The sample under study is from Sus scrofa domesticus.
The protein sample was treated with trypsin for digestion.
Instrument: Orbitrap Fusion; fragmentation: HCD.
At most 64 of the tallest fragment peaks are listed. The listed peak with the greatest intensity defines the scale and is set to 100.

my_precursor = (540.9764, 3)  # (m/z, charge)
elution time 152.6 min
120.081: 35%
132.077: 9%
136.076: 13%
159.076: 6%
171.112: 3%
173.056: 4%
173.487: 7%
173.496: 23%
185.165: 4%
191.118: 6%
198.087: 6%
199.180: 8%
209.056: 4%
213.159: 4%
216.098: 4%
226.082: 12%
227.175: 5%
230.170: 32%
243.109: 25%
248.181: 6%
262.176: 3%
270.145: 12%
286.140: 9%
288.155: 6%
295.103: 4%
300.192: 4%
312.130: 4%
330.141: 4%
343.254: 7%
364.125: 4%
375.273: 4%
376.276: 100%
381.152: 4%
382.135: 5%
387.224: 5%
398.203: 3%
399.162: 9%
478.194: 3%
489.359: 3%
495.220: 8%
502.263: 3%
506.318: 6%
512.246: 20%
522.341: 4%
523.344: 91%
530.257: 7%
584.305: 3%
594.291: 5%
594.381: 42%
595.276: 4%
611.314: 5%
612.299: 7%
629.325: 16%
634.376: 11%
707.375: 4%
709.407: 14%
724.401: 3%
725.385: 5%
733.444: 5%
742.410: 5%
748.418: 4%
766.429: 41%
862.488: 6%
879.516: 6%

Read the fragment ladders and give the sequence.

With a charge of 3+, the precursor at m/z 540.9764 amounts to 1619.907 Da as a neutral molecule.

y series (read from the C-terminus; start 19.018, water plus a proton):
y1 376.276: +357.258 = K(+229.16)
y2 523.344: +147.068 = F
y3 594.381: +71.037 = A
y4 709.407: +115.026 = D
y5 766.429: +57.022 = G
y6 879.516: +113.087 = L/I
Subtracting the last y ion from MH+: 741.40 = a gap, left open

For the b series, read from the N-terminus and start from a proton (1.007):
b2 243.109: +242.102 = tentatively N + Q, order unknown
b3 330.141: +87.032 = S
b5 530.257: +200.116 = tentatively L/I + S, or T + V, order unknown
b6 629.325: +99.068 = V
b7 742.410: +113.085 = L/I

So far the sequence reads (242.102 Da)S(200.116 Da)VLLGDAFK[TMT6plex], with masses in place of the unread parts. Each L may be isoleucine.

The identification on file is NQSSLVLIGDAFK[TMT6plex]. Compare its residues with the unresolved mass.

Gap 242.102 -> NQ (242.102)
Gap 200.116 -> SL (200.116)
Peptide mass: 1619.909 Da (calculated).

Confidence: 99%
Peak labels: 376.28: y1; 523.34: y2; 594.38: y3; 766.43: y5; 120.08: F immonium; 230.17: whole tag; 243.11: b2; 512.25: b5-18; 629.33: b6; 709.41: y4; 270.15: SSL-18 internal; 226.08: b2-17; 399.16: b4-18; 286.14: IGD internal; 199.18: LI-28 internal; 612.30: b6-17; 530.26: b5; 862.49: y6-17; 288.16: SSL internal; 879.52: y6; 198.09: QS-18 internal; 506.32: y2-17; 387.22: SSLV internal; 611.31: b6-18; 227.18: LI internal; 725.39: b7-17; 742.41: b7; 330.14: b3; 312.13: b3-18; 213.16: LV internal; 185.17: LV-28 internal; 216.10: QS internal; 300.19: SLV internal; 173.06: GD internal; 748.42: y5-18; 502.26: a5; 262.18: y2^2; 171.11: IG internal; 724.40: b7-18